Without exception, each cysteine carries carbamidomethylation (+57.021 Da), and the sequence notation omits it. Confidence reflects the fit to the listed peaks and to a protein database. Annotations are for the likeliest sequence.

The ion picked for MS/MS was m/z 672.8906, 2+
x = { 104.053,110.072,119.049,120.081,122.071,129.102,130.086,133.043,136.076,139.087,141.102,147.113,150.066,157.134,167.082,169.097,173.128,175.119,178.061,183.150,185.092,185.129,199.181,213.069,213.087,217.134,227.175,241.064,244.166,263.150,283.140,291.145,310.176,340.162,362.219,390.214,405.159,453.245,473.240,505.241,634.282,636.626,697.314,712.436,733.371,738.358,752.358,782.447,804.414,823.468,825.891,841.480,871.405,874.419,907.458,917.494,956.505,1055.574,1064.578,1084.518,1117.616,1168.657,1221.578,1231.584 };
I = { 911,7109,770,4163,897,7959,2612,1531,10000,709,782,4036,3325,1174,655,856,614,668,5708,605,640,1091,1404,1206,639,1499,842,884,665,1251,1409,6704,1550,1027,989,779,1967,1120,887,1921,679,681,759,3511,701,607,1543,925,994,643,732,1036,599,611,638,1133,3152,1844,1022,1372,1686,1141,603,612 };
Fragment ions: 147.113 -> y1 +K, 733.371 -> y7, 804.414 -> y8 +A, 917.494 -> y9 +L, 1117.616 -> y11 +SI, 129.102 -> y1-H2O, 130.086 -> y1-NH3
Likeliest peptide: KVSILAAIDEASK
Certainty: 0.80

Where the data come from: Organisms in this study: Homo sapiens and Mycobacterium tuberculosis H37Rv. EBC lyophilised; 35 µg protein in 5% SDS, TCEP/chloroacetamide, S-Trap trypsin digestion; nanoLC C18 50 cm, 60 min gradient, Q Exactive HF-X DDA top12 HCD; Mascot search against human and M. tuberculosis H37Rv. Proteolytic enzyme: trypsin. Instrument = Q Exactive HF-X.